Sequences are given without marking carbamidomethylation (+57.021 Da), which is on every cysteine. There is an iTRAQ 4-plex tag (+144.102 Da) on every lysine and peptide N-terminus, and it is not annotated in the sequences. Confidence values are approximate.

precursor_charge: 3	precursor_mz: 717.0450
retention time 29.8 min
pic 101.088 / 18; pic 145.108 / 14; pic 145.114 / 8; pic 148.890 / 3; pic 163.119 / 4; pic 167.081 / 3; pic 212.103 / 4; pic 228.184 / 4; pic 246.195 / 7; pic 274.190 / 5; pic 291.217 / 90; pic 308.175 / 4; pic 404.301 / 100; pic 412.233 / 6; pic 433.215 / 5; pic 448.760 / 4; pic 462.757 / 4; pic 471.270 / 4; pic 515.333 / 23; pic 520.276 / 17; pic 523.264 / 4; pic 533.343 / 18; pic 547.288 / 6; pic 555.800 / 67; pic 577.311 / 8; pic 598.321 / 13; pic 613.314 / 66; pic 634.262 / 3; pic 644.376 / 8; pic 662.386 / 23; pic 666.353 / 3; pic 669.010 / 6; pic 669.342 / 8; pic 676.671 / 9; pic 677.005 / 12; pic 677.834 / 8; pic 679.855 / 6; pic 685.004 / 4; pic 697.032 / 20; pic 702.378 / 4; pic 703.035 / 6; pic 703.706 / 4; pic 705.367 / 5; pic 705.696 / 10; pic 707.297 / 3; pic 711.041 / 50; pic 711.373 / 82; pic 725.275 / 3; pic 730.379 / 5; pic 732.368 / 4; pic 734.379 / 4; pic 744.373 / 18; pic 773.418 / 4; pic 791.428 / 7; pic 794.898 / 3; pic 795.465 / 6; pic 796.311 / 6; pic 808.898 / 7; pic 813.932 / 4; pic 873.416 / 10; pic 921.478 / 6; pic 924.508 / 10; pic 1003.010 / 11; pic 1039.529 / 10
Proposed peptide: YSQKEDRYEEEIK, probability 0.99
Precursor mass error: +3.1 ppm | Bond coverage: 11 of 12 | Protein match: Tropomyosin alpha-1 chain (TPM1, P09493) | Measured neutral mass: 2148.113 Da | Residues the ladder does not order: S2-Q3
Matched peaks:
- cleaved tag, 145.108
- y1-NH3+, 274.190
- y1+, 291.217
- b1+, 308.175
- y2+, 404.301
- b5++, 462.757
- y3-H2O+, 515.333
- b6++, 520.276
- b3+, 523.264
- y3+, 533.343
- y7-NH3++, 547.288
- y7++, 555.800
- b7++, 598.321
- y8++, 613.314
- y4-H2O+, 644.376
- y4+, 662.386
- y9++, 677.834
- b8++, 679.855
- p-H2O+++, 711.041
- p-NH3+++, 711.373
- b9++, 744.373
- y5-H2O+, 773.418
- y5+, 791.428
- b4+, 795.465
- b10++, 808.898
- y10++, 813.932
- b11++, 873.416
- y12++, 921.478
- b5+, 924.508
- b6+, 1039.529

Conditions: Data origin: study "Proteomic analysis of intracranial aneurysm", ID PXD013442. Sample species: Homo sapiens. The sample: material: brain vessel tissue; groups in itraq mix: control and three intracranial aneurysm subgroups (pooled). Digest: trypsin. The measurements used LTQ Orbitrap as the mass spectrometer and HCD for fragmentation.